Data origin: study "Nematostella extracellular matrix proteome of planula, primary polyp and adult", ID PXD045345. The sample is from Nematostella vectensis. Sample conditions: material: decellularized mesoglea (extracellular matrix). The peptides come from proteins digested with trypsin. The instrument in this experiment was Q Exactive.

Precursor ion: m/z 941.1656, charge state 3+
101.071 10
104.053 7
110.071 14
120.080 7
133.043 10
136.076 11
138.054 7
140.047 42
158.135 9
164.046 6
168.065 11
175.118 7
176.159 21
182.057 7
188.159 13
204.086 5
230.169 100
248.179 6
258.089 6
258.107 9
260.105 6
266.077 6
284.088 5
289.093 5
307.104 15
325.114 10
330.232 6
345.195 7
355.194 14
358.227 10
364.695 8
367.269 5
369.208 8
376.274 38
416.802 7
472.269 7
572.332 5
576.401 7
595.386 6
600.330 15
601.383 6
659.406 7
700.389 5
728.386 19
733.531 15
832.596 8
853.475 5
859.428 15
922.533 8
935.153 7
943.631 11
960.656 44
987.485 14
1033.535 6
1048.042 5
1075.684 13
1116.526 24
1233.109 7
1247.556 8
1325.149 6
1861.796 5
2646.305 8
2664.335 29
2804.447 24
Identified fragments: 101.071 -> Imm-Q | 104.053 -> Imm-M | 230.169 -> cleaved tag | 330.232 -> a1 | 358.227 -> b1 | 367.269 -> y2++ | 376.274 -> y1 | 416.802 -> y3++ | 472.269 -> b2 | 572.332 -> a3 | 600.330 -> b3 | 659.406 -> y7++ | 700.389 -> a4 | 728.386 -> b4 | 733.531 -> y2 | 832.596 -> y3 | 853.475 -> y10++ | 859.428 -> b5 | 935.153 -> prec-H2O+++ | 943.631 -> y4-NH3 | 960.656 -> y4 | 987.485 -> b6 | 1075.684 -> y5 | 1116.526 -> b7 | 1247.556 -> b8
Top candidate: (+229.16)-QNQQMQEMQEELDQVK(+229.16)K(+229.16)
Est. probability: 99%
Modified residues: a TMT 6/10/11-plex tag on the N-terminus, a TMT 6/10/11-plex tag on K16 and a TMT 6/10/11-plex tag on K17 | Mass error: +1.1 ppm | Intensity explained: 51% | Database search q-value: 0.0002 | Organism: Nematostella vectensis | Observed mass: 2820.475 Da